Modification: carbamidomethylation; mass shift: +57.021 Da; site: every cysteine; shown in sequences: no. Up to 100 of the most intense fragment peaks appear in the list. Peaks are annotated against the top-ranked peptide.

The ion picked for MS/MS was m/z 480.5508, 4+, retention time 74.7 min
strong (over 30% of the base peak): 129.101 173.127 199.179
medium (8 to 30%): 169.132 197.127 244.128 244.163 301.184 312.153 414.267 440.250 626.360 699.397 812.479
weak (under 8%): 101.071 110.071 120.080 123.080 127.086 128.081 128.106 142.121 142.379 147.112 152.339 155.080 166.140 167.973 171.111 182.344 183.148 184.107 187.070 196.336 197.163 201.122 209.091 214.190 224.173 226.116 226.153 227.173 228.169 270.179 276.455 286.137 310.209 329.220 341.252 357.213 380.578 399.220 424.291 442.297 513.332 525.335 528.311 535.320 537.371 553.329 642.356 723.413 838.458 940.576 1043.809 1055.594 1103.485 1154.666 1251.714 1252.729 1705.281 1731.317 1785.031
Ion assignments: 129.101 y1-H2O, 147.112 y1, 199.179 a2, 226.153 y2-H2O, 227.173 b2, 244.163 y2, 270.179 int VIG, 286.137 int GEV, 301.184 y3, 310.209 b3-H2O, 312.153 int PVD, 341.252 int VKI, 357.213 int DKI, 399.220 int IGEV, 414.267 y4, 442.297 int ITVK, 513.332 y5, 528.311 y10 2+, 537.371 b5-H2O, 553.329 int PVDKI, 626.360 y12 2+, 699.397 y7, 812.479 y8, 940.576 y9, 1055.594 y10, 1154.666 y11, 1251.714 y12
Top candidate: IITVKIPVDKIGEVIGPK [almost certain]
Modified residues: none | Precursor mass error: -6.6 ppm | Bond coverage: 12 of 17 | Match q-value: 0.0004 | Source protein: Polyribonucleotide nucleotidyltransferase (pnp, Q8CJQ6) | Location: 582-599 | Precursor neutral mass: 1918.174 Da | Order taken from the database: T3-I6, G12-E13

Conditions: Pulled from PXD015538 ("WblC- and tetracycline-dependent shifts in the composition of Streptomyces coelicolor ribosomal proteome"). Organism of origin: Streptomyces coelicolor A3(2). The sample: strain: A3(2); material: 70S ribosome fraction; genotype: wblC deletion mutant; treatment: tetracycline; dose: 0.25 µg/ml; time: 2 h. Enzyme: trypsin. Spectra were acquired by HCD fragmentation; the instrument was Q Exactive.